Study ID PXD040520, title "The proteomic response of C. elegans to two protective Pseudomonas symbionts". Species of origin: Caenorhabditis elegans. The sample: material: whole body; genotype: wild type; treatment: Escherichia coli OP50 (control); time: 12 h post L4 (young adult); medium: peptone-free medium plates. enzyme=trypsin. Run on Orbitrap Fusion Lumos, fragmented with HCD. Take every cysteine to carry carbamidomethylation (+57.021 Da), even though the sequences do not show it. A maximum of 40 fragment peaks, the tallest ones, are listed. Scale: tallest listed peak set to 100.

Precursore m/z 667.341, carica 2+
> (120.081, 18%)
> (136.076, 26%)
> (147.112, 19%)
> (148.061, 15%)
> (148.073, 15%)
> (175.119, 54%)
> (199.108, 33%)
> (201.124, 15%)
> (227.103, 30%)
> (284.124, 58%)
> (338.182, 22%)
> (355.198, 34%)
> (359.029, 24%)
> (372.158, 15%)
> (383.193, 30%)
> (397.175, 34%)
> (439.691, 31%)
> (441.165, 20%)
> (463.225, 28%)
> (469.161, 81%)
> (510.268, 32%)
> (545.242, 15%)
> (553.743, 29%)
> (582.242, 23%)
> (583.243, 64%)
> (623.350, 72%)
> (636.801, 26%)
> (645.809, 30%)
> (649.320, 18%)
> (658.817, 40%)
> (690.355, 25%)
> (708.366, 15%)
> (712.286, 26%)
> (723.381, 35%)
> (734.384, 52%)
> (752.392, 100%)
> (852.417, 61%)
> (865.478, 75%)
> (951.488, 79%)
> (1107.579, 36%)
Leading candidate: [Delta:H(2)C(2)]-AEGVVEFLSGGSR - likely, 80%
Neutral mass: 1332.667 Da
Peak labels:
* 120.081 = F immonium
* 175.119 = y1
* 199.108 = a2
* 227.103 = b2
* 284.124 = b3
* 355.198 = a4
* 383.193 = b4
* 463.225 = y5
* 723.381 = y7
* 852.417 = y8
* 951.488 = y9
* 1107.579 = y11